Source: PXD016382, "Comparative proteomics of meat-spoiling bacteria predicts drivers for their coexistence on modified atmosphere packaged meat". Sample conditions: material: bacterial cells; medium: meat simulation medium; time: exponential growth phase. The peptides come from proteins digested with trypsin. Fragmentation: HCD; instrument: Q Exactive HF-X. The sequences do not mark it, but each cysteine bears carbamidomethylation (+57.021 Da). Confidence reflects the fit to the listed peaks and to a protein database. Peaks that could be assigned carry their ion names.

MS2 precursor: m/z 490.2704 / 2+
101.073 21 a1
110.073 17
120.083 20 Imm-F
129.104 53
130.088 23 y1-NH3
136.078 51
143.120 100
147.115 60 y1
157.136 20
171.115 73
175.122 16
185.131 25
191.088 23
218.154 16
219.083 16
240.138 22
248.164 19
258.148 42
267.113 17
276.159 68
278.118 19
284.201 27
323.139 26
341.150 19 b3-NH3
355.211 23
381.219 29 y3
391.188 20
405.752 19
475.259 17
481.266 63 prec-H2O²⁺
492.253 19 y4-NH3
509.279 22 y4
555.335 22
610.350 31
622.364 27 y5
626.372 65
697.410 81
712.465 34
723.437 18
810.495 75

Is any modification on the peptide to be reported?
Modifications to report: none.

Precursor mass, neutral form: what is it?
With 1.00728 as the proton mass, (m/z − 1.00728) × 2 = 978.526 Da.

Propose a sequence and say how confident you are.
QTQIQSFK
Confidence: 0.99

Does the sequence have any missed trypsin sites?
No missed cleavages.

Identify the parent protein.
DNA topoisomerase 3 (topB, A0A2X0QJF9, Brochothrix thermosphacta), residues 203 to 210.

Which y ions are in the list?
y1, y3, y4 and y5.